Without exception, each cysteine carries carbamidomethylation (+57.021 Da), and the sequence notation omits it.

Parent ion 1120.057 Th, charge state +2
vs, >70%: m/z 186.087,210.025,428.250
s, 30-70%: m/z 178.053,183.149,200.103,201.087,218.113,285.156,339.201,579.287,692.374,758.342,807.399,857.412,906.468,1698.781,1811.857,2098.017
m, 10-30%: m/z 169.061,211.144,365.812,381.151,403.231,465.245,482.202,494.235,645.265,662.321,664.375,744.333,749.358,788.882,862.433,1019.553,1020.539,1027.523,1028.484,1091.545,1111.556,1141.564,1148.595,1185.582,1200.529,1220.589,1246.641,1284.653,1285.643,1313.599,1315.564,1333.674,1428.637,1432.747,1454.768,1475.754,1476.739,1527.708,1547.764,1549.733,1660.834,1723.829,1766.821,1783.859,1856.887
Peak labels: y2 218.113 | y4 428.250 | y10 1185.582 | y11 1284.653 | y13 1454.768 | y19^2+ 1027.523 | y20^2+ 1091.545 | b2 186.087 | b3 285.156 | b16 1698.781 | b17 1811.857 | y2-18 200.103 | y2-17 201.087 | y16-17 1723.829 | b2-17 169.061 | a17 1783.859 | internal-PIQ 339.201 | internal-HQD 381.151 | internal-THQD 482.202 | internal-HQDI 494.235
Possible sequences:
1. GQVVDGDNGIVYTHQDIPIQA (prob. 0.90)
Modified residues: none; Calculated mass: 2238.0917 Da; Observed mass: 2238.099 Da

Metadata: The sample analysed here came from Arabidopsis thaliana. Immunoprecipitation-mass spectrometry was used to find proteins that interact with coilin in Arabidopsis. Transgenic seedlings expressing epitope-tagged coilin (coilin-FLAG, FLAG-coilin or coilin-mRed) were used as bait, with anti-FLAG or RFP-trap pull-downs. Conditions of this sample: strain: Col-0; material: seedlings; time: 2 weeks old. Peptides were produced with trypsin as the protease. Fragmentation by HCD; spectra measured on Q Exactive.